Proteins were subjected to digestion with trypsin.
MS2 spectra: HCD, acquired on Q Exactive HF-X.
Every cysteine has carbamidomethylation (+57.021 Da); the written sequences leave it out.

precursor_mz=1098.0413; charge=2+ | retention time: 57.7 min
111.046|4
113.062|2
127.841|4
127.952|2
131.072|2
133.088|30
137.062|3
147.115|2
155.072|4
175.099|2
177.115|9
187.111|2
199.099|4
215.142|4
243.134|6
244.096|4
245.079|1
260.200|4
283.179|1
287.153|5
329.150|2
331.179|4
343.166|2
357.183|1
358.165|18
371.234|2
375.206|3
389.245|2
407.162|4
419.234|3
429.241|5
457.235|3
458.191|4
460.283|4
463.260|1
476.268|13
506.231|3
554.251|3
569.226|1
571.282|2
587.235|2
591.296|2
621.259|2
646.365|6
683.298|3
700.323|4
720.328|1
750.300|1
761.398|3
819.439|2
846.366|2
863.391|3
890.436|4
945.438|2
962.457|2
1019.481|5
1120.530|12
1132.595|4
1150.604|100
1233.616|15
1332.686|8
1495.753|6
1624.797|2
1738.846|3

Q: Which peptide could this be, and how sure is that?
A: IEDVNEYVLTEEDWAEIK
Assignment confidence: 99%
Lower-ranked matches: -

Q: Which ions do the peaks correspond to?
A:
y1: 147.115
a2: 215.142
b2: 243.134
y2: 260.200
DVN internal: 329.150
VNE internal: 343.166
b3: 358.165
y3-H2O: 371.234
y3: 389.245
NEY internal: 407.162
a4: 429.241
b4: 457.235
EDVN internal: 458.191
y4: 460.283
VNEY internal: 506.231
b5-NH3: 554.251
b5: 571.282
y5: 646.365
b6-NH3: 683.298
b6: 700.323
y6: 761.398
b7-NH3: 846.366
b7: 863.391
y7: 890.436
b8-NH3: 945.438
b8: 962.457
y8: 1019.481
y9: 1120.530
y10: 1233.616
y11: 1332.686
y12: 1495.753
y13: 1624.797
y14: 1738.846

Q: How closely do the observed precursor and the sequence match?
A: Error +16.5 ppm vs. calculated m/z 1098.0232.

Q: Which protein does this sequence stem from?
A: lipoate--protein ligase (lplJ, A0A1D2LUD1, Brochothrix thermosphacta), residues 212 to 229.

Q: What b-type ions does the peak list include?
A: b2, b3, b4, b5, b6, b7 and b8.